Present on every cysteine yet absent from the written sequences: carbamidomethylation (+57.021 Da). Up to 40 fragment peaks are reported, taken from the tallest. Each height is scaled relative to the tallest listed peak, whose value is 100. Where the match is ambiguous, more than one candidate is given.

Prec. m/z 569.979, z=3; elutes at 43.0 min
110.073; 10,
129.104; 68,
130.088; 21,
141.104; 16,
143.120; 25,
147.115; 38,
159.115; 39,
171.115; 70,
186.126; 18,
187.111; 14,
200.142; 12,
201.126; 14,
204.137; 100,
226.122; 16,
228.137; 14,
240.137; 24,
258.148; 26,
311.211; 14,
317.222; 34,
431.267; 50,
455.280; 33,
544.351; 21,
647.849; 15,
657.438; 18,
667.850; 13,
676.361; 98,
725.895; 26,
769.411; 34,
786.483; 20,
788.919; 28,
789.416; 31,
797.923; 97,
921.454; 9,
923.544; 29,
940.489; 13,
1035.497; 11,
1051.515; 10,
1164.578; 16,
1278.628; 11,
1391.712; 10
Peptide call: IGSVGNEQHELINIGK (confidence 0.99)
Elemental formula: C73H122N22O25
Theoretical neutral mass: 1706.8951 Da
Explained intensity: 87%
Backbone bonds with an ion: 13 of 15
Termini: one end was not made by the enzyme
Interpreted peaks: [(147.12, "y1"), (204.14, "y2"), (317.22, "y3"), (159.12, "y3 2+"), (431.27, "y4"), (544.35, "y5"), (657.44, "y6"), (786.48, "y7"), (923.54, "y8"), (647.85, "y11 2+"), (676.36, "y12 2+"), (725.90, "y13 2+"), (769.41, "y14 2+"), (797.92, "y15 2+"), (171.12, "b2"), (258.15, "b3"), (1164.58, "b11"), (1391.71, "b13"), (129.10, "y1-H2O"), (130.09, "y1-NH3"), (186.13, "y2-H2O"), (187.11, "y2-NH3"), (667.85, "y12-NH3 2+"), (788.92, "y15-H2O 2+"), (789.42, "y15-NH3 2+"), (240.14, "b3-H2O"), (143.12, "a2"), (200.14, "internal IN-CO"), (228.14, "internal IN"), (110.07, "immonium H")]

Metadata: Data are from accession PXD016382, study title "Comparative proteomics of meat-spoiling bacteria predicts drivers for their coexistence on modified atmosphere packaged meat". Sample conditions: material: bacterial cells; medium: meat simulation medium; time: exponential growth phase. The digesting enzyme was trypsin. Instrument: Q Exactive HF-X; fragmentation: HCD.